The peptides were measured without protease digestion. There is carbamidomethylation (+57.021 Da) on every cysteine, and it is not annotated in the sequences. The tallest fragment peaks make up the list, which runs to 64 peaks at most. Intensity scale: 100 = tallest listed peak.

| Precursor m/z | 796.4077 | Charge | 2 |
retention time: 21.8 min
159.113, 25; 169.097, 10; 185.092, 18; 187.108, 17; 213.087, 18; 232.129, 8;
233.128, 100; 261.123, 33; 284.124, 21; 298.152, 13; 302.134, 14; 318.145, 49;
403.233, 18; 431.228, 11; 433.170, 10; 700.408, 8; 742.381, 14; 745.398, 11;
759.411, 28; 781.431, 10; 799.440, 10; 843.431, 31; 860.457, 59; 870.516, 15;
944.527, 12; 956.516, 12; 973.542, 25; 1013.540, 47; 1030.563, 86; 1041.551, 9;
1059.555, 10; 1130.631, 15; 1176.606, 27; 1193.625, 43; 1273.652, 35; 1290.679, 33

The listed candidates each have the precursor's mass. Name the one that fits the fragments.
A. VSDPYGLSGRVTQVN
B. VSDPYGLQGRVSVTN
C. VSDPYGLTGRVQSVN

C - VSDPYGLTGRVQSVN. The counts of b and y ions that match are 8 for A, 7 for B and 10 for C.

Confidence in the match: 99%
Fragment matches:
internal PY-CO	233.128
y10	1030.563
y8	860.457
internal PYG	318.145
y10-NH3	1013.540
y11	1193.625
b12	1273.652
y12	1290.679
internal PY	261.123
y8-NH3	843.431
y7	759.411
y11-NH3	1176.606
a2	159.113
y9	973.542
b3-H2O	284.124
internal DP-CO	185.092
internal DP	213.087
b2	187.108
b3	302.134
y7-NH3	742.381
y9-NH3	956.516
internal PYGL	431.228
internal DPYG	433.170
b2-H2O	169.097
y2	232.129